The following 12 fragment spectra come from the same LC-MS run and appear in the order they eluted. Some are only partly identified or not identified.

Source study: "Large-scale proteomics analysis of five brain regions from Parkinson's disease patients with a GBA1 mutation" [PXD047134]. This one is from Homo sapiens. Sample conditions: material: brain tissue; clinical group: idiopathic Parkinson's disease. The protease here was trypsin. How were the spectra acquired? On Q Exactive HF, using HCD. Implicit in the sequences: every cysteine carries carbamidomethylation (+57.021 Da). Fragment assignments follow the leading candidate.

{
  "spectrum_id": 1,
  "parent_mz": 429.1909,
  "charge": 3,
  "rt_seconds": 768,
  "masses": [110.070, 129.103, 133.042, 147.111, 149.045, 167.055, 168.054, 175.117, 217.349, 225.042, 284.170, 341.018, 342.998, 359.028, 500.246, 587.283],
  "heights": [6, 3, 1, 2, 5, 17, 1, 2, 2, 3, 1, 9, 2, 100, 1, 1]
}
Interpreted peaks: 110.070 (imm. H), 129.103 (y1-18), 147.111 (y1), 284.170 (y2), 587.283 (y5), 133.042 (imm. C(cam)), 500.246 (y4)
ID: GSVHSACSSEHK - 0.90
Monoisotopic mass: 1284.5517 Da | Bonds covered: 4 of 11

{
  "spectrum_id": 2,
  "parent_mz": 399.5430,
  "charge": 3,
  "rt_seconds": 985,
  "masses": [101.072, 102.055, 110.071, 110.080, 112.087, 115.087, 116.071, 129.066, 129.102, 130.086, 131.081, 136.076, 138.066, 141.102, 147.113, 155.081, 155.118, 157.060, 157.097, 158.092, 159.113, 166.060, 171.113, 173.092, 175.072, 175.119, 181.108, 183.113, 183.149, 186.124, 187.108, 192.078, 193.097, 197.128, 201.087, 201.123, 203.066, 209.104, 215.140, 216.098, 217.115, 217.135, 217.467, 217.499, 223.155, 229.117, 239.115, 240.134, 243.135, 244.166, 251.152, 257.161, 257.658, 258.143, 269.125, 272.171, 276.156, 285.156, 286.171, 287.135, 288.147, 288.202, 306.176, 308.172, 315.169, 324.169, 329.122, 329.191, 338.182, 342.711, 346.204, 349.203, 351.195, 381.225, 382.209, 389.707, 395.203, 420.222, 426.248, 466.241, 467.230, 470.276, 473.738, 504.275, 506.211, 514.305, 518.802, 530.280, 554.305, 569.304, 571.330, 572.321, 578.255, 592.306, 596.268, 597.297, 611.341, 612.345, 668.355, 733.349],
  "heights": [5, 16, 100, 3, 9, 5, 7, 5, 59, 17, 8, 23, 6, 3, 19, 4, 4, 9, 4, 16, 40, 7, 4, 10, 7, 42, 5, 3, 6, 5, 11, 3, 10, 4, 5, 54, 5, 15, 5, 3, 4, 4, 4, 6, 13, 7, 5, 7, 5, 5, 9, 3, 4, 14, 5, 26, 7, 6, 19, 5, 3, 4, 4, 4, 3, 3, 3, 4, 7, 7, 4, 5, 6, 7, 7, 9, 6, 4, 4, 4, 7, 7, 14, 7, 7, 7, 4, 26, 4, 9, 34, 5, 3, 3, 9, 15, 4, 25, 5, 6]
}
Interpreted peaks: 110.071 (imm. H), 175.119 (y1), 530.280 (y10(2+)), 158.092 (y1-17), 102.055 (imm. E), 473.738 (y9(2+)), 223.155 (a2), 112.087 (imm. R-17), 251.152 (b2), 467.230 (b9-18(2+)), 733.349 (y7), 308.172 (b3), 420.222 (y4)
ID: HLGRPSESSAR - 0.98
Monoisotopic mass: 1195.6058 Da | Bonds covered: 6 of 10

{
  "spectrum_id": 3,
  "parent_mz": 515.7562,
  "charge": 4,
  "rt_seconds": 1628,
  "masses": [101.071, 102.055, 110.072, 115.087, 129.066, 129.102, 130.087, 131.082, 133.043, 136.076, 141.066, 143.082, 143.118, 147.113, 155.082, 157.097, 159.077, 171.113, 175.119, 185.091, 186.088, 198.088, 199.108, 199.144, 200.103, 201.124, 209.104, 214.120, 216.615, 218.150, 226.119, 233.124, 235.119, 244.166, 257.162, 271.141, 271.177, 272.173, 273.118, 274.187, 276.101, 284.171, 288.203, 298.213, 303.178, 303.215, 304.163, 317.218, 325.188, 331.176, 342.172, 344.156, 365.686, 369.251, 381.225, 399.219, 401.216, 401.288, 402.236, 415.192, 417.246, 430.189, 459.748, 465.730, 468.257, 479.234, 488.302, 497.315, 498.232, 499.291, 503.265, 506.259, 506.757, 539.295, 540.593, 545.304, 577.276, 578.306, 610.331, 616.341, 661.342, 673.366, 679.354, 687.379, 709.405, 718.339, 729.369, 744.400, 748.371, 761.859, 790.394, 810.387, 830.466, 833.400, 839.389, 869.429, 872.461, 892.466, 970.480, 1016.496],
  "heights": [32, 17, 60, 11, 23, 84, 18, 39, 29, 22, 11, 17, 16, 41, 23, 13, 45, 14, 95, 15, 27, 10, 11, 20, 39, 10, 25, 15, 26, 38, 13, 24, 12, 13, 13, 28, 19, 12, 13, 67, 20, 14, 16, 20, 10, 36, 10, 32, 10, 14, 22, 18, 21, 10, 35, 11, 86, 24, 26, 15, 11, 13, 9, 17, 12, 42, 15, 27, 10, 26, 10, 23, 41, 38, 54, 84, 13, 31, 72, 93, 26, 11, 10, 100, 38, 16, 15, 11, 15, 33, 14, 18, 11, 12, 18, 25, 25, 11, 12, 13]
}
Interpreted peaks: 175.119 (y1), 401.216 (y3-17), 110.072 (imm. H), 540.593 (y19(3+)), 479.234 (y17(3+)), 200.103 (b3), 303.215 (y2), 761.859 (y18(2+)), 101.071 (a2), 271.141 (b4), 186.088 (int GGA), 129.066 (b2), 342.172 (b5), 810.387 (y19(2+)), 718.339 (y17(2+)), 214.120 (int AAA), 1016.496 (y12), 577.276 (y13(2+)), 226.119 (int PGA)
ID: GAAAAVPSGPGAHGGGGGGGAQDKR - 0.90
Monoisotopic mass: 2058.9944 Da | Bonds covered: 11 of 24

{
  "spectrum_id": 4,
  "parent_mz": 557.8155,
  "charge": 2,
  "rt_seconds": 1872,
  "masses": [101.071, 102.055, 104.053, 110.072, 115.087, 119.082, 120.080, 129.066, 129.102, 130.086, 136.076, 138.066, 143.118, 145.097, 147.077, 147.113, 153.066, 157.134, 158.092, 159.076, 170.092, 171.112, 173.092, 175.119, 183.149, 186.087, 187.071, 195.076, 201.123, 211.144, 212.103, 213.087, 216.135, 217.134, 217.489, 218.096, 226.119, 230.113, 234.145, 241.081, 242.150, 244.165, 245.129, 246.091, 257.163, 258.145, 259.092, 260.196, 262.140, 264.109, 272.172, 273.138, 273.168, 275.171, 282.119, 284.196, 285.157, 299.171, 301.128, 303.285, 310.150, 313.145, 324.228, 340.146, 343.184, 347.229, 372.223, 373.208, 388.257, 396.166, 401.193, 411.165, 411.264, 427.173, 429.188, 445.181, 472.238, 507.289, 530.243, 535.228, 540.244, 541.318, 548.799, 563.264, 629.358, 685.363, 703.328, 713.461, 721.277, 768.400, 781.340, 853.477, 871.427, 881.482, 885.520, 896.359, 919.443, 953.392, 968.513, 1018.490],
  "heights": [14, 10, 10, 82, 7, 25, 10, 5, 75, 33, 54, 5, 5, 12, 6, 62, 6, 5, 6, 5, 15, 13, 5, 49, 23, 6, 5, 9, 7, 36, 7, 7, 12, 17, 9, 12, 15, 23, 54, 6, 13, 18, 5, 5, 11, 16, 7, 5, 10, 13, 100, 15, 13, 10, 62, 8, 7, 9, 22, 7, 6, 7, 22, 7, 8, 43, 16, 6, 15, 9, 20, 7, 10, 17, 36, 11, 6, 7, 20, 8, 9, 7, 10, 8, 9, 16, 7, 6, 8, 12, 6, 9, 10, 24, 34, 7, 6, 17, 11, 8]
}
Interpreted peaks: 129.102 (y1-18), 147.113 (y1), 234.145 (y2), 347.229 (y3), 885.520 (y8), 130.086 (y1-17), 881.482 (b8), 230.113 (b2), 324.228 (int PLL), 101.071 (imm. Q), 768.400 (b7), 216.135 (y2-18), 968.513 (b9), 212.103 (b2-18), 213.087 (b2-17), 507.289 (y9(2+)), 713.461 (y6)
ID: TQGDRPLLSK - 0.99
Monoisotopic mass: 1113.6142 Da | Bonds covered: 6 of 9
Probably mixed in: YGDSMTEADK, charge 2, m/z 558.73; its peaks: 262.140 (y2), 563.264 (y5), 781.340 (y7), 896.359 (y8), 953.392 (y9)

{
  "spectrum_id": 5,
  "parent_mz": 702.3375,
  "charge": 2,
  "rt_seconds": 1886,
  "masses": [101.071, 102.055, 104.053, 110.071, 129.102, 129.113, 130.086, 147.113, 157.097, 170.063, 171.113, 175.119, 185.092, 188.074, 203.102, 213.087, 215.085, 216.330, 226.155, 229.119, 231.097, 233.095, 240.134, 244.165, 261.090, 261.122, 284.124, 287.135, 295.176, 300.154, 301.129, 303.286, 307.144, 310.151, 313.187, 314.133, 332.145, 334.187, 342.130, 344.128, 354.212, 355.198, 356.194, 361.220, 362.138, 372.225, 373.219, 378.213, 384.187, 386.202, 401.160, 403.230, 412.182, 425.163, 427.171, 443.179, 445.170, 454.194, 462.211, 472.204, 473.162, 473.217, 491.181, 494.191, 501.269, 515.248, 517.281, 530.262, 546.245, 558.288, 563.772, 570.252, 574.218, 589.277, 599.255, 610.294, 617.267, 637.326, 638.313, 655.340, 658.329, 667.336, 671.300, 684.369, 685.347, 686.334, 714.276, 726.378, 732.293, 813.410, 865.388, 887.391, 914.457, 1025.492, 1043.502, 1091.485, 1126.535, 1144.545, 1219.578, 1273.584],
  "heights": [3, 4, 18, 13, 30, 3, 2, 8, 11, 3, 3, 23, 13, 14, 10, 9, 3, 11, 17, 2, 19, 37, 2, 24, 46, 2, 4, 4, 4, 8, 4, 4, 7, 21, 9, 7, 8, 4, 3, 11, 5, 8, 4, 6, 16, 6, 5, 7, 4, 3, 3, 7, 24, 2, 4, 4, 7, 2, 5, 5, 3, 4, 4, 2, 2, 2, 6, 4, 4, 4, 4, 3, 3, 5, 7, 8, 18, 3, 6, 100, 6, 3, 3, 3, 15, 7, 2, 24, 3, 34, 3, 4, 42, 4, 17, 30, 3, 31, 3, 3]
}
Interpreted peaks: 1091.485 (y9), 129.102 (y1-18), 185.092 (b2), 157.097 (a2), 313.187 (b3), 147.113 (y1), 610.294 (y10(2+)), 307.144 (y2), 517.281 (y4), 102.055 (imm. E), 295.176 (b3-18), 887.391 (b8), 546.245 (y9(2+)), 1219.578 (y10), 865.388 (y7), 130.086 (y1-17)
ID: SPKPESTCPLCK - 0.90
Monoisotopic mass: 1402.6585 Da | Bonds covered: 6 of 11
Probably mixed in: METETSAPGEQPK, charge 2, m/z 702.82; its peaks: 244.165 (y2), 261.090 (b2), 362.138 (b3), 372.225 (y3), 491.181 (b4), 501.269 (y4), 558.288 (y5), 655.340 (y6), 726.378 (y7), 813.410 (y8), 914.457 (y9), 1043.502 (y10), 1144.545 (y11), 1273.584 (y12)

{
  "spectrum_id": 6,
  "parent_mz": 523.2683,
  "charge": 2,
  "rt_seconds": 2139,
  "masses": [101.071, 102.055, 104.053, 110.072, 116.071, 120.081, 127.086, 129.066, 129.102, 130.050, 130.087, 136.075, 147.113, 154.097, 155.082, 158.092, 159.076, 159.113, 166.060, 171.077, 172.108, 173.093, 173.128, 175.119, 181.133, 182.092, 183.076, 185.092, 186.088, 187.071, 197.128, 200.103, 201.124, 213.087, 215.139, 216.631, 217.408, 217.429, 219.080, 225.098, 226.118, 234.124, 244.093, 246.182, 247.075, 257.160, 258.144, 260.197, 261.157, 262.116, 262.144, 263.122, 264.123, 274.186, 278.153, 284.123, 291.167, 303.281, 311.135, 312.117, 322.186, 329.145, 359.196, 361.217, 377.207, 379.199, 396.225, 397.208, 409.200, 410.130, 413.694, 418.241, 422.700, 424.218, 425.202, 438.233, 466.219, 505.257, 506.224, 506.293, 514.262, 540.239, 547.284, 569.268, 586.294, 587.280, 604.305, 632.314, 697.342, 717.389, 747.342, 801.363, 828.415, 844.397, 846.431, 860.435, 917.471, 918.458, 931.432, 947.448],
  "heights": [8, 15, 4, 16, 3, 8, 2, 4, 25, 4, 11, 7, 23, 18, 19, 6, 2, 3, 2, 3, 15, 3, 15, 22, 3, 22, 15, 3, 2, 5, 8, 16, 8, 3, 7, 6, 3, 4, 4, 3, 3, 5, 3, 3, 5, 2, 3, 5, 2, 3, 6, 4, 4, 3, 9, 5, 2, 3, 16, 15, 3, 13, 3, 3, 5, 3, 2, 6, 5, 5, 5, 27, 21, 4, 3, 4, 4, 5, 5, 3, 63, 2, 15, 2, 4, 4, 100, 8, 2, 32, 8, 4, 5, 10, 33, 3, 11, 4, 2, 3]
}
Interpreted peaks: 604.305 (y6), 514.262 (precursor-18(2+)), 846.431 (y8), 717.389 (y7), 418.241 (y4), 175.119 (y1), 182.092 (b2-18), 311.135 (b3-18), 200.103 (b2), 547.284 (y5), 172.108 (a2), 183.076 (b2-17), 312.117 (b3-17), 102.055 (imm. E), 329.145 (b3), 917.471 (y9), 101.071 (a1), 158.092 (y1-17), 828.415 (y8-18), 187.071 (int GE), 587.280 (y6-17), 586.294 (y6-18), 424.218 (b4-18), 244.093 (int GEG), 425.202 (b4-17), 359.196 (y7(2+)), 274.186 (y2), 361.217 (y3), 257.160 (y2-17), 159.076 (int GE-28)
ID: QAEIGEGSVR - 0.99
Monoisotopic mass: 1044.5200 Da | Bonds covered: 9 of 9
Probably mixed in: LSPDGHFGSK, charge 2, m/z 522.76; its peaks: 147.113 (y1), 201.124 (b2), 291.167 (y3), 438.233 (y4), 632.314 (y6), 747.342 (y7), 844.397 (y8), 931.432 (y9)

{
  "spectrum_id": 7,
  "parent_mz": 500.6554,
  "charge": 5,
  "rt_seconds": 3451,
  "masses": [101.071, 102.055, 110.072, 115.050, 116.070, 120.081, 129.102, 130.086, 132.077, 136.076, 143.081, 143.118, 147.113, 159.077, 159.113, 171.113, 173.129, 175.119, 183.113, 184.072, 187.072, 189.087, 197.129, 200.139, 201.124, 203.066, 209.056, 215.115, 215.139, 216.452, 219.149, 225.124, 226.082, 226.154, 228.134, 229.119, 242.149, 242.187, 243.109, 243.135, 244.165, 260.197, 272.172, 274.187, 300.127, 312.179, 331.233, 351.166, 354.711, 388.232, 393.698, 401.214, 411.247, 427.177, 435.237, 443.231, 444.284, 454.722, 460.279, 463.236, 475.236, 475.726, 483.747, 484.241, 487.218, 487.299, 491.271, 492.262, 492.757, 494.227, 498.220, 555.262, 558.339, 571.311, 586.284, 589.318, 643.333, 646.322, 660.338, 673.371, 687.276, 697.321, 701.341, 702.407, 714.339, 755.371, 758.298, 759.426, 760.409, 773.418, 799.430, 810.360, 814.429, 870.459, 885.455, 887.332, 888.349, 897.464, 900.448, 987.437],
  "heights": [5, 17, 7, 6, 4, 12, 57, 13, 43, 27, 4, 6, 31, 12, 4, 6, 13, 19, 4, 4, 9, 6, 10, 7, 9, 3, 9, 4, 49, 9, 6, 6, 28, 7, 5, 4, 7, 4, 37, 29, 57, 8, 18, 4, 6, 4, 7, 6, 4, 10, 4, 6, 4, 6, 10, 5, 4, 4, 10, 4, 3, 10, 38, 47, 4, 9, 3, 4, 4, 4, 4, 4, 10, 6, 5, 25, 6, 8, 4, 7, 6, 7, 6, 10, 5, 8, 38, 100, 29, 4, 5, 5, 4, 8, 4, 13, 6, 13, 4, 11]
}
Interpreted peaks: 244.165 (y2), 129.102 (y1-18), 215.139 (a2), 147.113 (y1), 243.135 (b2), 102.055 (imm. E), 130.086 (y1-17), 226.154 (y2-18), 110.072 (imm. H), 225.124 (b2-18), 443.231 (b8(2+)), 101.071 (imm. Q), 714.339 (y13-17(2+)), 885.455 (b8), 393.698 (b7(2+))
ID: IEPHHTAVLGEGDSVQVENKDPK - 0.60
Probably mixed in: NQGIEEALK, charge 2, m/z 501.27; its peaks: 243.109 (b2), 260.197 (y2), 300.127 (b3), 331.233 (y3), 460.279 (y4), 589.318 (y5), 702.407 (y6), 759.426 (y7)

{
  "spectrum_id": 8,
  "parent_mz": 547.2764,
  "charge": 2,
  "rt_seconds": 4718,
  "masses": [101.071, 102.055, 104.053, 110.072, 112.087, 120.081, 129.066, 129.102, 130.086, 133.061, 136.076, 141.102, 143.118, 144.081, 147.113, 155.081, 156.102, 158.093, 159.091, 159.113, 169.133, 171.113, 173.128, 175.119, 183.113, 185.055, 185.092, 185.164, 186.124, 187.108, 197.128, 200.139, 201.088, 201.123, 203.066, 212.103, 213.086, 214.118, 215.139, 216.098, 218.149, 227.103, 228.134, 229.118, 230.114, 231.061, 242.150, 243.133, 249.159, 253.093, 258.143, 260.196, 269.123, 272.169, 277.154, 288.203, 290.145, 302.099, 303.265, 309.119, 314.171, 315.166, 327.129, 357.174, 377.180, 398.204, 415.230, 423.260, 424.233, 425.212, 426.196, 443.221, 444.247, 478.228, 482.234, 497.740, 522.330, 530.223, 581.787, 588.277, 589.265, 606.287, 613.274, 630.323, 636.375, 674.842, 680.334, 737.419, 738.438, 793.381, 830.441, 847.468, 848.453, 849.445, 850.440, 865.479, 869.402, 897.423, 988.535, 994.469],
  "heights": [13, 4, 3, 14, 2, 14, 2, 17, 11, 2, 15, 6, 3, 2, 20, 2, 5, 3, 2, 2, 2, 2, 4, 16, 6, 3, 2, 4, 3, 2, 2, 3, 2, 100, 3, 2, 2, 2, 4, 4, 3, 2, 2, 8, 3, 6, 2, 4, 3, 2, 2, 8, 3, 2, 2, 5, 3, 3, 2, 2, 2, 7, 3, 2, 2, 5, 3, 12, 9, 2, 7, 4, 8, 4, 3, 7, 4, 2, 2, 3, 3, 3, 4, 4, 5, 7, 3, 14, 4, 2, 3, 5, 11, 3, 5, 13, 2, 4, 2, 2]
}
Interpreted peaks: 175.119 (y1), 136.076 (imm. Y), 497.740 (y9(2+)), 897.423 (y8), 613.274 (y5), 104.053 (imm. M), 158.093 (y1-17), 482.234 (y4), 425.212 (y3), 169.133 (a2), 197.128 (b2), 994.469 (y9), 112.087 (imm. R-17)
ID: VPGNLMGSYR - 0.90
Monoisotopic mass: 1092.5386 Da | Bonds covered: 6 of 9

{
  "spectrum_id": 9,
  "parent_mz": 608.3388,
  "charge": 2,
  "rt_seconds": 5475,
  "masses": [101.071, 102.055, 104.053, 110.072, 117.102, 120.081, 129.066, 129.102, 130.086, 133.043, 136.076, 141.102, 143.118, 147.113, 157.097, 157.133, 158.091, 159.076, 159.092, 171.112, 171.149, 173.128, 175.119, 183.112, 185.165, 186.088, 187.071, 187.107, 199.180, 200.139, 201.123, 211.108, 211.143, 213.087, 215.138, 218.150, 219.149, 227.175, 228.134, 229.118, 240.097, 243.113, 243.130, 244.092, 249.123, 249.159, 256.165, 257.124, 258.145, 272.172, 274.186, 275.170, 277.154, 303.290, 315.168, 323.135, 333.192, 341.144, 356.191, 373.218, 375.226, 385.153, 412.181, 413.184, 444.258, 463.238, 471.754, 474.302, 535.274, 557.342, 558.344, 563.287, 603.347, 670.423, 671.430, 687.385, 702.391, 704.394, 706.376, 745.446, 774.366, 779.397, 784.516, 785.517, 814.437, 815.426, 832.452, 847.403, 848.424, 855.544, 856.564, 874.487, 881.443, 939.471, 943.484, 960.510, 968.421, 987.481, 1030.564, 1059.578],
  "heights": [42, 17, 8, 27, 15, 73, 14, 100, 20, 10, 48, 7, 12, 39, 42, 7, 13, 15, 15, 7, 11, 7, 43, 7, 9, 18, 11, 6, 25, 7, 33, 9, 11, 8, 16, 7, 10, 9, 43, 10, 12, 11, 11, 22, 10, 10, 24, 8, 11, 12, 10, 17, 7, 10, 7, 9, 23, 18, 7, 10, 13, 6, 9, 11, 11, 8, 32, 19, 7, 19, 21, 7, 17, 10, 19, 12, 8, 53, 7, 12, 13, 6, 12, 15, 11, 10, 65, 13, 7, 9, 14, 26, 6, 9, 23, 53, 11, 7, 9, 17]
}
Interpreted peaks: 129.102 (a2), 832.452 (y7), 704.394 (y6), 960.510 (y8), 175.119 (y1), 101.071 (imm. Q), 157.097 (b2), 471.754 (y8-18(2+)), 256.165 (b3), 943.484 (y8-17), 474.302 (y4), 1059.578 (y9), 603.347 (y5), 102.055 (imm. E), 158.091 (y1-17), 814.437 (y7-18), 815.426 (y7-17), 274.186 (y2), 356.191 (int VQQ)
ID: GVVQQTESLVR - 0.99
Monoisotopic mass: 1214.6619 Da | Bonds covered: 8 of 10
Probably mixed in: ETQALILAPTR, charge 2, m/z 606.85; its peaks: 373.218 (y3), 444.258 (y4), 557.342 (y5), 670.423 (y6)

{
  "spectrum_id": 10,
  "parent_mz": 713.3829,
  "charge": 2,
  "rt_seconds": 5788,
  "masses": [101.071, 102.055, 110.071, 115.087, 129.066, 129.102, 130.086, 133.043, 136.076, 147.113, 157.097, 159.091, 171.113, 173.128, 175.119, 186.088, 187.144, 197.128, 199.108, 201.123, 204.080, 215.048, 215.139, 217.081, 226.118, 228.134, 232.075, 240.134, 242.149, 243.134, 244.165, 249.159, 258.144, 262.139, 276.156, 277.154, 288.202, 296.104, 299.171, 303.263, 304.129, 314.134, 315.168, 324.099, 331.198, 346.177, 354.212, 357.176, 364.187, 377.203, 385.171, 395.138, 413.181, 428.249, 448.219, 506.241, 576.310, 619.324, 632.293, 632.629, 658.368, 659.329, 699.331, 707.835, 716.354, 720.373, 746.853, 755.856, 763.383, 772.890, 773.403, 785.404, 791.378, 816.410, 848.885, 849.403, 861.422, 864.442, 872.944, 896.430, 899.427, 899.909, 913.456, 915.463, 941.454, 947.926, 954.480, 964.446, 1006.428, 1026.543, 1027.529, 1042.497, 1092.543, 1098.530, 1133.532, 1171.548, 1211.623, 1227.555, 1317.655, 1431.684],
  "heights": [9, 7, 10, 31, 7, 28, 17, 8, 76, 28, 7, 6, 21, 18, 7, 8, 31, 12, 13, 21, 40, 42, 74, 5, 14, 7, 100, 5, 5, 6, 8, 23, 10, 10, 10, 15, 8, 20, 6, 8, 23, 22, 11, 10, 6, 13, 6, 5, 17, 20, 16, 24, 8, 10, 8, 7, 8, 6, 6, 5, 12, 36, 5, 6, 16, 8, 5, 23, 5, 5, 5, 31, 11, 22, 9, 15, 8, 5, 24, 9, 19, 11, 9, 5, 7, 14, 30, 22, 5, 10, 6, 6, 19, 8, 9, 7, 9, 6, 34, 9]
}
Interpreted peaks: 215.139 (b2), 187.144 (a2), 785.404 (y7), 129.102 (y1-18), 147.113 (y1), 130.086 (y1-17), 197.128 (b2-18), 1026.543 (y9), 1211.623 (y11), 101.071 (imm. Q), 913.456 (y8), 896.430 (y8-17), 244.165 (y2), 102.055 (imm. E), 331.198 (y3)
ID: TLGQLQPDELSPK - 0.99
Monoisotopic mass: 1424.7511 Da | Bonds covered: 7 of 12
Probably mixed in: ACYLSINPQKDETLETEK, charge 3, m/z 713.68; its peaks: 232.075 (b2), 276.156 (y2), 377.203 (y3), 395.138 (b3), 619.324 (y5), 720.373 (y6), 964.446 (y8), 1092.543 (y9), 1317.655 (y11)

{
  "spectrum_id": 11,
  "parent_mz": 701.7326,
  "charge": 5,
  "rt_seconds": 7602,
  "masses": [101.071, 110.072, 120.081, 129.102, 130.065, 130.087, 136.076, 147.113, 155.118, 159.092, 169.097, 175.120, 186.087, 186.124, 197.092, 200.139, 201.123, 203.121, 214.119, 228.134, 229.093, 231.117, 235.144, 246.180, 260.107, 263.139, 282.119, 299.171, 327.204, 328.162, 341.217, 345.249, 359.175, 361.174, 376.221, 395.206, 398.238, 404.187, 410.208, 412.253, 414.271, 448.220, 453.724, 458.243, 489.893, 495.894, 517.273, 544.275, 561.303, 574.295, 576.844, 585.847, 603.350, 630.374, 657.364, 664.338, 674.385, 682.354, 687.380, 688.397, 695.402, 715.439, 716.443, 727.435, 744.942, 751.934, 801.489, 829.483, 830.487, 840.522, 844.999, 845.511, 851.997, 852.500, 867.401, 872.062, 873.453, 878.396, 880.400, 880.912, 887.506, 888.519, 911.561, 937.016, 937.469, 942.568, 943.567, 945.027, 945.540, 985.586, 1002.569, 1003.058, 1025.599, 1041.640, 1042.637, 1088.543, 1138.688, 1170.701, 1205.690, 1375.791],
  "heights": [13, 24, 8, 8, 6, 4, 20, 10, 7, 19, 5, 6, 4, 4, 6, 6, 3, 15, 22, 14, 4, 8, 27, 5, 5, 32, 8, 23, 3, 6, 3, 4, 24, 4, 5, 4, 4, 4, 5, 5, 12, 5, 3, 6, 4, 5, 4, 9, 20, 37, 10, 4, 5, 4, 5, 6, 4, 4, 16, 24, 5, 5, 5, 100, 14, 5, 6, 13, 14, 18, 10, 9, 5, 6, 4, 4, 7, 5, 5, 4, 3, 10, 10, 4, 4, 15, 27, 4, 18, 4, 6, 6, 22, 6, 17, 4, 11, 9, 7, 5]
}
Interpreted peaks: 574.295 (y5), 110.072 (imm. H), 159.092 (imm. W), 687.380 (y6), 120.081 (imm. F), 282.119 (b3), 873.453 (y7), 175.120 (y1), 664.338 (b7-18), 495.894 (b14(3+)), 410.208 (b8(2+)), 880.400 (y15(2+)), 517.273 (y4), 395.206 (b4), 682.354 (b7), 1088.543 (y9), 404.187 (y3), 453.724 (b9(2+))
ID: SGHLTSVHSPEEHSFINSFGHENTWIGLNDR - 0.90
Monoisotopic mass: 3503.6243 Da | Bonds covered: 14 of 30
Probably mixed in: YVINAIPPTLTAK, charge 2, m/z 700.91; its peaks: 147.113 (y1), 263.139 (b2), 376.221 (b3), 561.303 (b5), 674.385 (b6), 727.435 (y7), 840.522 (y8), 1025.599 (y10), 1138.688 (y11)

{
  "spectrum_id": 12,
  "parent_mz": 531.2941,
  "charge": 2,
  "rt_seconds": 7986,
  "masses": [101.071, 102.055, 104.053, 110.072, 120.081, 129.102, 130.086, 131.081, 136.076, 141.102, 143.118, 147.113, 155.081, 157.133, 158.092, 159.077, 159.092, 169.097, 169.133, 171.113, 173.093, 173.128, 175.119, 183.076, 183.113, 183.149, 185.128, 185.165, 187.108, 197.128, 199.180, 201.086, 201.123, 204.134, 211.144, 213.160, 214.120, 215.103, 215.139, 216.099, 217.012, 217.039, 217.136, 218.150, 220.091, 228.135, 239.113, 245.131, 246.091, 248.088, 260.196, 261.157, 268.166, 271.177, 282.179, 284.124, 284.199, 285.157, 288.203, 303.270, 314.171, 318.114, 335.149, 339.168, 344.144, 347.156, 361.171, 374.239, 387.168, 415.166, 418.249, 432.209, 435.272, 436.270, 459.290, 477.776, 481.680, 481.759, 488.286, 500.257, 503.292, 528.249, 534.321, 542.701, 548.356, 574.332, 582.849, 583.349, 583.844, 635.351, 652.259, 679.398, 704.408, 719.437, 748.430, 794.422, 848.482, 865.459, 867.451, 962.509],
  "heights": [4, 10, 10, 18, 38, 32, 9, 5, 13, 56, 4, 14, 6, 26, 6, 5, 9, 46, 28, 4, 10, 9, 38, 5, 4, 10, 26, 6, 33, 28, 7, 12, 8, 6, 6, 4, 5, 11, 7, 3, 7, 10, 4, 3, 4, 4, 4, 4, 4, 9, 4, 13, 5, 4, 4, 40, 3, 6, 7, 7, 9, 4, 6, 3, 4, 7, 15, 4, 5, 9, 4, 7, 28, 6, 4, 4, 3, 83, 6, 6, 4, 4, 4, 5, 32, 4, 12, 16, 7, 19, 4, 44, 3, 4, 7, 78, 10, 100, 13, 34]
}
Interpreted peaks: 865.459 (y7), 481.759 (y8(2+)), 794.422 (y6), 141.102 (int PA-28), 169.097 (int PA), 679.398 (y5), 284.124 (int PAD), 175.119 (y1), 120.081 (imm. F), 962.509 (y8), 548.356 (y4), 435.272 (y3), 197.128 (b2), 169.133 (a2), 261.157 (int IF), 104.053 (imm. M), 415.166 (int PADM), 288.203 (y2), 158.092 (y1-17), 268.166 (b3), 271.177 (y2-17), 418.249 (y3-17), 318.114 (int ADM), 528.249 (int PADMI), 245.131 (int MI), 217.136 (int MI-28)
ID: VPADMIFLR - 0.99
Monoisotopic mass: 1060.5739 Da | Bonds covered: 8 of 8